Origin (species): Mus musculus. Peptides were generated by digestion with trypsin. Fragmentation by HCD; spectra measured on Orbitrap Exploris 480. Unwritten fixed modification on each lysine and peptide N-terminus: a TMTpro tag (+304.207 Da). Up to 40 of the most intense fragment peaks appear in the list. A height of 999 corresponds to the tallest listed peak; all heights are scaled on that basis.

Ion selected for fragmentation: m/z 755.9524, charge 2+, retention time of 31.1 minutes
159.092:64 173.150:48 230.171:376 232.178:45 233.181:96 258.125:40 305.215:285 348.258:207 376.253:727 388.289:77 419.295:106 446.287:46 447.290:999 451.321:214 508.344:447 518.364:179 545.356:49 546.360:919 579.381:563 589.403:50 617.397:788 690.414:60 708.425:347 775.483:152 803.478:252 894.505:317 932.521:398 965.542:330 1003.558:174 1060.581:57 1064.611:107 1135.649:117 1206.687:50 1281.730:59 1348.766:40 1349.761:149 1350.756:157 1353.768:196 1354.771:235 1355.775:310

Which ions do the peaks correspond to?
y1 = 451.321, y2 = 508.344, y3 = 579.381, y4 = 708.425, y5 = 894.505, y6 = 965.542, y7 = 1064.611, y8 = 1135.649, b1 = 376.253, b2 = 447.290, b3 = 546.360, b4 = 617.397, b5 = 803.478, b6 = 932.521, b7 = 1003.558, b8 = 1060.581, y4-H2O = 690.414, a1 = 348.258, a2 = 419.295, a3 = 518.364, a4 = 589.403, a5 = 775.483, int. AW = 258.125, Imm-W = 159.092, tag ion = 305.215

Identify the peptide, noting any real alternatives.
AAVAWEAGK (probable, 90%)

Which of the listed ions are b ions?
b1, b2, b3, b4, b5, b6, b7 and b8.

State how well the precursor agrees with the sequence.
Compared with the calculated m/z (755.9473), the error amounts to +6.7 ppm.

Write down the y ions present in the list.
y1, y2, y3, y4, y5, y6, y7 and y8.

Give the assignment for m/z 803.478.
Peak at m/z 803.478, assigned b5: the first 5 residues (AAVAW), charge 1+.